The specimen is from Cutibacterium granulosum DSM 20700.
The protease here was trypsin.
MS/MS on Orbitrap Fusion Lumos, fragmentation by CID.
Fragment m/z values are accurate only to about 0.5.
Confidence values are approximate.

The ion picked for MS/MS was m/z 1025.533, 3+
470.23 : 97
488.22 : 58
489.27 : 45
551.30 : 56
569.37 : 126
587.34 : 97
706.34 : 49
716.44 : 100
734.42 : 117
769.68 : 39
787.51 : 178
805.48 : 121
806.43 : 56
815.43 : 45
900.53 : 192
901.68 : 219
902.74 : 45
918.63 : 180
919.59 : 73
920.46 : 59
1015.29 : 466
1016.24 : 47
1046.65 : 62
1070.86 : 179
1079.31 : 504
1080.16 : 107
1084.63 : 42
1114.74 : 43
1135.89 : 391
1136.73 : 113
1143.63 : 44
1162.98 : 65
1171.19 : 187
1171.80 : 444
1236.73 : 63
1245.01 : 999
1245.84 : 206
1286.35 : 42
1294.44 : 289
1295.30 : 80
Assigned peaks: 470.23 b5-H2O, 488.22 b5, 569.37 b6-H2O, 587.34 b6, 706.34 a7, 716.44 b7-H2O, 734.42 b7, 787.51 b8-H2O, 805.48 b8, 806.43 b8 isotope, 815.43 y16(2+), 900.53 b9-H2O, 901.68 y18(2+), 918.63 b9, 919.59 b9 isotope, 1015.29 y20(2+), 1046.65 b10, 1079.31 y21(2+), 1135.89 y22(2+), 1143.63 b11-NH3, 1171.19 y23(2+), 1245.01 y24(2+), 1294.44 y25(2+)
Peptide call: TADSLVFALQNLATDLAAATGSESEGIRPR [90%]
Modifications: none; Formula: C131H216N38O47; Bond coverage: 8 of 29; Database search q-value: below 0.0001; Order not shown by the fragments: T1-L5, N11-L12, A13-T14, D15-R30